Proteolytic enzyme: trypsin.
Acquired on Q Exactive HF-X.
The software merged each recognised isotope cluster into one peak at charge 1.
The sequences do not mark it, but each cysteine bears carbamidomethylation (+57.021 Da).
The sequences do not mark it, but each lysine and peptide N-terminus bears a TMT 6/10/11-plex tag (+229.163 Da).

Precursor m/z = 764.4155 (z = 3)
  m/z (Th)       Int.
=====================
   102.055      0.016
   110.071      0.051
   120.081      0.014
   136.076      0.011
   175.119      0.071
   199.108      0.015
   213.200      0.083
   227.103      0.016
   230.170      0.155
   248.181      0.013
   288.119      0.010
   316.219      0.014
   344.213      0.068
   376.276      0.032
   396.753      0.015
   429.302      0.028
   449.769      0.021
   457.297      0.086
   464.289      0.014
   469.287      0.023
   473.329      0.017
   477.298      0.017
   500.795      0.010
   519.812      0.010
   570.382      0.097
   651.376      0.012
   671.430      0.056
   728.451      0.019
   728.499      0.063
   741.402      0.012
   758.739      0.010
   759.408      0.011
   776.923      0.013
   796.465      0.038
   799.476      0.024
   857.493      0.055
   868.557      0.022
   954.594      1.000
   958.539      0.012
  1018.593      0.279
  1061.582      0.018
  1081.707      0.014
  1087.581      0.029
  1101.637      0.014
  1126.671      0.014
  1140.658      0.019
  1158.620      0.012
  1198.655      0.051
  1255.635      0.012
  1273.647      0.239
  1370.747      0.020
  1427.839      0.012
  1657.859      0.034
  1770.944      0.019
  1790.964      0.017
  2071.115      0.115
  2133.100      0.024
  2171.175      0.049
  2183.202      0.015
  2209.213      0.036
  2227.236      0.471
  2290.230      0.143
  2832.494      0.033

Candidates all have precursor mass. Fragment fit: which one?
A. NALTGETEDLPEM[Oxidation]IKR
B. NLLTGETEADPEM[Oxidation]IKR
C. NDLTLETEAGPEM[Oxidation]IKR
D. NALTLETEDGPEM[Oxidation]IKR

Answer: B
Compare the matched b and y ions: 5 for A, 13 for B, 5 for C and 5 for D.

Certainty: very strong, 99%
Peak assignments:
mz,ion
102.055,immonium E
175.119,y1
230.170,intact tag
288.119,internal TGE
316.219,a1
344.213,b1
396.753,y4²⁺
429.302,a2
457.297,b2
500.795,y6-H2O²⁺
570.382,b3
671.430,b4
728.451,b5
728.499,y4-CH4SO
758.739,parent-NH3³⁺
857.493,b6
954.594,y6-CH4SO
958.539,b7
1018.593,y6
1087.581,b8
1140.658,y8-CH4SO
1158.620,b9
1255.635,b10-H2O
1273.647,b10
1370.747,y10-CH4SO
1657.859,y13-CH4SO
1770.944,y14-CH4SO